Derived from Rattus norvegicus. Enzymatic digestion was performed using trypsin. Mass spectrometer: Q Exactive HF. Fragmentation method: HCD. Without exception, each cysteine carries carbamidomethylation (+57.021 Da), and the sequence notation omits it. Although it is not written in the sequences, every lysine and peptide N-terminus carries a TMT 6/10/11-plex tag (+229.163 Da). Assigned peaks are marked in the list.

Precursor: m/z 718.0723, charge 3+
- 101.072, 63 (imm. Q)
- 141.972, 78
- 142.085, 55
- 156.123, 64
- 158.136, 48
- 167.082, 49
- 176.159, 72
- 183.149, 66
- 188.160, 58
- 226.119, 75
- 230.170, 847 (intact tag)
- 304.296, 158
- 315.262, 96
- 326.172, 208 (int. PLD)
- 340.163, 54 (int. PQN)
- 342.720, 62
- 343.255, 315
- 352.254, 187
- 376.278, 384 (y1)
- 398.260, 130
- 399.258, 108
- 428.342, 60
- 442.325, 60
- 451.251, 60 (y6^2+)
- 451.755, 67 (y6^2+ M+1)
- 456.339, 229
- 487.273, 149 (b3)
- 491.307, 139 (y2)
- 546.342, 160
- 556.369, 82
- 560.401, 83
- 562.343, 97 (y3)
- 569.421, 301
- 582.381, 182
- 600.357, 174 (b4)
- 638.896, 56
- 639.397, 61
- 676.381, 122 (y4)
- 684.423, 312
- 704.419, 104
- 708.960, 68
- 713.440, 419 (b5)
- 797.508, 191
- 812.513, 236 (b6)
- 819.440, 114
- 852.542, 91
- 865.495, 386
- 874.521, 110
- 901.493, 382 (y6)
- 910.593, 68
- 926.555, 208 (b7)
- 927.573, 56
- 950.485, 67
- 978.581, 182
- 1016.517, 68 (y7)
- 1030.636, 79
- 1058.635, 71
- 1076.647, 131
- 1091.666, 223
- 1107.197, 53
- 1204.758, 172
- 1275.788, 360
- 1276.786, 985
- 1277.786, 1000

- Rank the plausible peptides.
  {"AADLLVNPLDPQNADK": "confident, 99%"}

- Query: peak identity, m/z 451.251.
  At m/z 451.251 the ion is y6^2+, which denotes the last 6 residues (PQNADK), charge 2+.